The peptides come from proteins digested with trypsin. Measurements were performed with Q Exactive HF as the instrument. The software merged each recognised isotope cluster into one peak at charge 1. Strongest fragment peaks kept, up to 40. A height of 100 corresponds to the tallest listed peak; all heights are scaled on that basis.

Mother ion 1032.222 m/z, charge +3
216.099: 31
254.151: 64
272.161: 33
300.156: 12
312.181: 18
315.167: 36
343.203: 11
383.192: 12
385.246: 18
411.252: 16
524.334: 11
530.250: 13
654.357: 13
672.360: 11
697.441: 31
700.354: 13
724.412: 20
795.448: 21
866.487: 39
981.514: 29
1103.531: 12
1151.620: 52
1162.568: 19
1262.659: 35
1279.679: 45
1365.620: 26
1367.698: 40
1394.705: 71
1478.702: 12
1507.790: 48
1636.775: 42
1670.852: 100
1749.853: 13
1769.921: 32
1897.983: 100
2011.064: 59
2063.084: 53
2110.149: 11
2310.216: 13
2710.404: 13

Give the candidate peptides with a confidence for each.
* ASILADTLEAVIGAVYLDQGLDAAAELVHR (prob. 99%)

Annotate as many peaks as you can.
254.151  b3-H2O
272.161  b3
300.156  internal LAD
312.181  y2
385.246  b4
411.252  y3
524.334  y4
672.360  b7
724.412  y6
795.448  y7
866.487  y8
981.514  y9
1151.620  y11
1279.679  y12
1394.705  y13
1507.790  y14
1670.852  y15
1769.921  y16
1897.983  y18
2011.064  y19
2110.149  y20
2310.216  y22
2710.404  y26

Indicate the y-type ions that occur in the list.
y2, y3, y4, y6, y7, y8, y9, y11, y12, y13, y14, y15, y16, y18, y19, y20, y22 and y26.

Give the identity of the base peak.
m/z 1897.983, ion y18, the last 18 residues (GAVYLDQGLDAAAELVHR), charge 1+.

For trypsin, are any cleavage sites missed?
Missed sites: 0.

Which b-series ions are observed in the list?
b3, b4 and b7.